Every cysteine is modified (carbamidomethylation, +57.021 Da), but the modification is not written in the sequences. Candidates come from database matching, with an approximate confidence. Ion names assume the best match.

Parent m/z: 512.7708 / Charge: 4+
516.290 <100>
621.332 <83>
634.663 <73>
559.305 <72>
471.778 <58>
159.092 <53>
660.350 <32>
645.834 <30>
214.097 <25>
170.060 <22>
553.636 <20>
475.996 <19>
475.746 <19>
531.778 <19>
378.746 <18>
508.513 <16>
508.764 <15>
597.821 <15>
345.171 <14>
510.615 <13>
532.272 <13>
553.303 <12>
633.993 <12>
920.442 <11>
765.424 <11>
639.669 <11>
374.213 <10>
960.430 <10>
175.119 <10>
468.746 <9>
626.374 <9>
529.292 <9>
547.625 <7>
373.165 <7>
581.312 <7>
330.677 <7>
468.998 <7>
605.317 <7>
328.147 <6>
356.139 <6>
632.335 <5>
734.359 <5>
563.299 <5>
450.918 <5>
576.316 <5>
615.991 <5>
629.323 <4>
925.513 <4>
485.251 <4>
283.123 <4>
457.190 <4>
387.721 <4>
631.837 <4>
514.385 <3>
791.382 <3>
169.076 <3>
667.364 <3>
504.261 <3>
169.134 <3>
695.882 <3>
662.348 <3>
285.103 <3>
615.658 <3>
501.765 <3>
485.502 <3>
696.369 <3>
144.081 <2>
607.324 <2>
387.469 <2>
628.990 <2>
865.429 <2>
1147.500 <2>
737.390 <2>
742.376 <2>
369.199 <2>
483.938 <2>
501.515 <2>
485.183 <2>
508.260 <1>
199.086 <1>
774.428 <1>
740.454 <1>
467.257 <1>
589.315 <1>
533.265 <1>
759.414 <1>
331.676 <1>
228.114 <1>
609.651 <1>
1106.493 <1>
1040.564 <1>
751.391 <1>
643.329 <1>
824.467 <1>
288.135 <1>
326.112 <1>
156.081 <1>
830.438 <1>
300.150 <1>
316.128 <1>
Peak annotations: y1 +R 175.119 | y4 +GAA 374.213 | y7²⁺ +LLR 378.746 | y9²⁺ +GE 471.778 | y10²⁺ +D 529.292 | y11²⁺ +H 597.821 | y12³⁺ +R 450.918 | y13³⁺ +V 483.938 | y14³⁺ +P 516.290 | y14⁴⁺ 387.469 | y15³⁺ +E 559.305 | y16³⁺ +W 621.332 | b2 +WW 373.165 | y6-NH3 626.374 | y9-NH3 925.513 | y12-NH3²⁺ 667.364 | y14-NH3²⁺ 765.424 | a2 345.171 | prec-NH3⁴⁺ 508.513 | int. WE-CO 288.135 | int. WE 316.128 | int. VRHD 508.260 | int. PVRHD 605.317 | W immonium 159.092 | prec-NH3⁴⁺ iso1 508.764
Candidate peptides:
1. WWEPVRHDGELLRGAAR [confident, 99%]
Error: +2.0 ppm; Share of listed intensity explained: 50%; Protein: Chromodomain-helicase-DNA-binding protein 8 (CHD8, Q9HCK8); Position in protein: 1923-1939; Organism: Homo sapiens; Stretches of unproven order: G9-E10, L11-R13, G14-A16

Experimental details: Species: Homo sapiens. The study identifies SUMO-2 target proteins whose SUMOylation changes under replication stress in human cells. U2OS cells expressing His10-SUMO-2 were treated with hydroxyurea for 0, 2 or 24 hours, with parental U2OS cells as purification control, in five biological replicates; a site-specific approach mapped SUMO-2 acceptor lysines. Sample conditions: strain: U2OS; treatment: hydroxyurea; time: 24 h; extract: His10-SUMO-2 conjugate purification (denaturing). Cleaved with trypsin. Fragmentation was carried out by HCD.